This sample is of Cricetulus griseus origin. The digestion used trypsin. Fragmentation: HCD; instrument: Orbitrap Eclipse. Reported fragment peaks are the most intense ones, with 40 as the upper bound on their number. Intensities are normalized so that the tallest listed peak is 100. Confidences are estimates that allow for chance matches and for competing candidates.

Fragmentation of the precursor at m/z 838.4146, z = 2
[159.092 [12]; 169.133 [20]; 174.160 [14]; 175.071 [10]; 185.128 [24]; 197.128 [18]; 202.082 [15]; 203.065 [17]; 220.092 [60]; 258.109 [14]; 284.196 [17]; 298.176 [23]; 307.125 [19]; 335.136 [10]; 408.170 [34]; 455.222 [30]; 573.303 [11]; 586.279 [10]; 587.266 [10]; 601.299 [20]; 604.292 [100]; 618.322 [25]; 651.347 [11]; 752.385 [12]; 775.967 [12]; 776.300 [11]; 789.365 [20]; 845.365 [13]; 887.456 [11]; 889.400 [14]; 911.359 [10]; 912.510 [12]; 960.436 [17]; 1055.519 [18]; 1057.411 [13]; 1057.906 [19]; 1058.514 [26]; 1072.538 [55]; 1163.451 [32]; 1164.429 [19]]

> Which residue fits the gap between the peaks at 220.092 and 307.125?
The distance between the peaks is 87.033, which fits the residue mass of serine (S), 87.032.

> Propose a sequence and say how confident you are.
{"LAVYGNPATGQPVTSSN": 0.99}

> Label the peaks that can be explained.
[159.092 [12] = ?; 169.133 [20] = int PV-CO; 174.160 [14] = ?; 175.071 [10] = int SS; 185.128 [24] = b2; 197.128 [18] = int PV; 202.082 [15] = y2-H2O; 203.065 [17] = y2-NH3; 220.092 [60] = y2; 258.109 [14] = ?; 284.196 [17] = b3; 298.176 [23] = int PVT; 307.125 [19] = y3; 335.136 [10] = int YGN; 408.170 [34] = y4; 455.222 [30] = int PATGQ; 573.303 [11] = ?; 586.279 [10] = y6-H2O; 587.266 [10] = y6-NH3; 601.299 [20] = b6-NH3; 604.292 [100] = y6; 618.322 [25] = b6; 651.347 [11] = ?; 752.385 [12] = ?; 775.967 [12] = ?; 776.300 [11] = ?; 789.365 [20] = y8; 845.365 [13] = ?; 887.456 [11] = b9; 889.400 [14] = ?; 911.359 [10] = ?; 912.510 [12] = ?; 960.436 [17] = ?; 1055.519 [18] = b11-NH3; 1057.411 [13] = ?; 1057.906 [19] = ?; 1058.514 [26] = y11; 1072.538 [55] = b11; 1163.451 [32] = ?; 1164.429 [19] = ?]